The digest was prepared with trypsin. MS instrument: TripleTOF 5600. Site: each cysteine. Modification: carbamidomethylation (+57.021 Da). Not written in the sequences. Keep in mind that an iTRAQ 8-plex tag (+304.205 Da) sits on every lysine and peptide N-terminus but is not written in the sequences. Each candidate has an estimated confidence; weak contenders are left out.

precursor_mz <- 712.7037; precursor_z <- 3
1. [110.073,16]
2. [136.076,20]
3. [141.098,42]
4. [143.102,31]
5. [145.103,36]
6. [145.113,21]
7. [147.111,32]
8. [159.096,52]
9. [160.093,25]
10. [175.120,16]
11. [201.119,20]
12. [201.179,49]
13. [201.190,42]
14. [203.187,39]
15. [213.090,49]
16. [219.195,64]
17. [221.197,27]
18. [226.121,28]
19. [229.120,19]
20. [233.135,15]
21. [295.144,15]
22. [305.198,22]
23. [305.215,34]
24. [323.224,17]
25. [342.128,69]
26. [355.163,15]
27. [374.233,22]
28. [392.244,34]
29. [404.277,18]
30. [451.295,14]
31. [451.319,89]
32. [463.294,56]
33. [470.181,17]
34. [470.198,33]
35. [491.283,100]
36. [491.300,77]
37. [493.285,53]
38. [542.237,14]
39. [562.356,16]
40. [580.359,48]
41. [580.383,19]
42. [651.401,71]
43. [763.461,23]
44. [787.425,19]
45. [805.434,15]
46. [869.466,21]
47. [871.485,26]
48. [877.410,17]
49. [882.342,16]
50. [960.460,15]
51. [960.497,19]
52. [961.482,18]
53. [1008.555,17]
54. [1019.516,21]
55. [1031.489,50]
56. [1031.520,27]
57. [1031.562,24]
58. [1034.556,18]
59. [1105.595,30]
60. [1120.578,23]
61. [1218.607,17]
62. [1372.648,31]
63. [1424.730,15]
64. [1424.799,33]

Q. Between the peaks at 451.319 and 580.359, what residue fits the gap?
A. With a residue mass of 129.043, glutamate (E) matches the gap of 129.040.

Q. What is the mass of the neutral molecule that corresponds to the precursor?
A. M = (m/z − 1.00728) × 3 = 2135.089 Da.

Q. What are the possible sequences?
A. WPQEDAPDEIAEK [99%]

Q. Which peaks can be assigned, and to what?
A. 305.215: tag ion, 342.128: internal-PDE, 355.163: internal-PQE, 374.233: y4-NH3++, 451.319: y1, 463.294: a1, 491.300: b1, 562.356: y2-H2O, 580.359: y2, 651.401: y3, 960.460: b5, 1008.555: y6, 1031.520: b6, 1105.595: y7, 1372.648: b9

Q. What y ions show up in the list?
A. y1, y2, y3, y6 and y7.

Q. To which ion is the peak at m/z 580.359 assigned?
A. m/z 580.359 corresponds to y2, i.e. the last 2 residues (EK), charge 1+.